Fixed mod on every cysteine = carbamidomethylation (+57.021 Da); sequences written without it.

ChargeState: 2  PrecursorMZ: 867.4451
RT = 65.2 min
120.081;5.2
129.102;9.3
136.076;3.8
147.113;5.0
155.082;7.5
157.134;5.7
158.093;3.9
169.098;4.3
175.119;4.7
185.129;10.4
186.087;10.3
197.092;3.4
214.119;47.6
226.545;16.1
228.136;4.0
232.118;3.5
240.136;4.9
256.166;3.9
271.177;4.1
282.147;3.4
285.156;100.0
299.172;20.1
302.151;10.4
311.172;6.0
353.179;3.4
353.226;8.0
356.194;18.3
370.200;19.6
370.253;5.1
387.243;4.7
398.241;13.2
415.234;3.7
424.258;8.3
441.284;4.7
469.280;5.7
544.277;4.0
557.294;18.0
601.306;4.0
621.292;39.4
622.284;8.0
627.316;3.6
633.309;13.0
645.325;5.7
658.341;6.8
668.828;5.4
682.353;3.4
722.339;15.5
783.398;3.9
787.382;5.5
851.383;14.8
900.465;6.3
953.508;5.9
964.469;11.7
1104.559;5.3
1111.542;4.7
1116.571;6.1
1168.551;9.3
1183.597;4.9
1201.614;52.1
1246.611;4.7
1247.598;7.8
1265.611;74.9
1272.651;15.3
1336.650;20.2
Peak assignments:
  147.113 y(1)
  621.292 y(5)
  722.339 y(6)
  851.383 y(7)
  964.469 y(8)
  1111.542 y(9)
  1168.551 y(10)
  1265.611 y(11)
  633.309 y(11)^2
  1336.650 y(12)
  668.828 y(12)^2
  214.119 b(2)
  285.156 b(3)
  398.241 b(4)
  469.280 b(5)
  129.102 y(1)-H2O
  557.294 y(5)-CH4SO
  658.341 y(6)-CH4SO
  787.382 y(7)-CH4SO
  900.465 y(8)-CH4SO
  1104.559 y(10)-CH4SO
  1201.614 y(11)-CH4SO
  1247.598 y(11)-H2O
  601.306 y(11)-CH4SO^2
  1272.651 y(12)-CH4SO
  197.092 b(2)-NH3
  441.284 a(5)
  155.082 internal-PG
  157.134 internal-AI-CO
  158.093 internal-NA-CO
  169.098 internal-AP
  185.129 internal-AI
  186.087 internal-NA
  256.166 internal-AIA
  299.172 internal-NAI
  302.151 internal-PGF
  415.234 internal-PGFI
  544.277 internal-PGFIE
  645.325 internal-PGFIET
  120.081 imm F
Assignment: VNAIAPGFIETPM[+15.9949]TEK (confidence 99%)
Modifications: oxidation on M13
Formula: C77H124N18O25S
Calculated mass: 1732.8706 Da
Bond coverage: 11 of 15
Source protein: Ketoreductase domain-containing protein (Ferpe_0886, H9UBV5)
Protein positions: 172-187
Species: Fervidobacterium pennivorans
Precursor neutral mass: 1732.876 Da

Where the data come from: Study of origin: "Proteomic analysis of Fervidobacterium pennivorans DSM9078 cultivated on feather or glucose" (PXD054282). The sample derives from Fervidobacterium pennivorans DSM 9078. Recorded for this sample: strain: DSM 9078; genome: CP003260. Cleaved with trypsin. Measured on Orbitrap Exploris 480.